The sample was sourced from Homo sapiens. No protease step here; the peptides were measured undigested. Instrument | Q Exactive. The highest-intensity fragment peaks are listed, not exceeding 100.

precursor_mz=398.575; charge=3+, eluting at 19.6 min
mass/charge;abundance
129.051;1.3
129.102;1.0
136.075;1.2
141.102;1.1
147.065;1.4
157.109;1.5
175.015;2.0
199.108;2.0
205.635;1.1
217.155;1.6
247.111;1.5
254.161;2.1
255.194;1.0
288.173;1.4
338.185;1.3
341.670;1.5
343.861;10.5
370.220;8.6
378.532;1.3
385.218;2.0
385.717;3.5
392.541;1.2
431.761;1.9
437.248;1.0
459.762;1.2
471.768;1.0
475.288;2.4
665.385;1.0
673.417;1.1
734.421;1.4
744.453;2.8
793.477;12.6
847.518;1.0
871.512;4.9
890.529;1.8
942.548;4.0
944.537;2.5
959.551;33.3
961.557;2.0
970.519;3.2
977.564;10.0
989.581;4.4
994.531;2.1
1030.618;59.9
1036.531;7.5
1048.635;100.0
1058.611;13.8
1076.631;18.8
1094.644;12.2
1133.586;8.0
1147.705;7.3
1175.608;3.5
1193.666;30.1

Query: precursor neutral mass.
Applying (m/z − 1.00728) × 3 yields 1192.703 Da.

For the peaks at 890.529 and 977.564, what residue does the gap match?
The observed gap, 87.035, agrees with the residue mass of serine (S), 87.032.

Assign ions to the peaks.
a10+ = 1048.635 | b9-H2O+ = 959.551 | b10+ = 1076.631 | b7+ = 793.477 | b9+ = 977.564 | b2+ = 254.161 | b8+ = 890.529 | y2+ = 217.155 | b3++ = 205.635 | b6+ = 665.385

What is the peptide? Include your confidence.
RPRPSAKPSVV
ID confidence: confident, 99%

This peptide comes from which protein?
ATP-dependent DNA helicase Q5 (RECQL5, O94762), residues 870 to 880.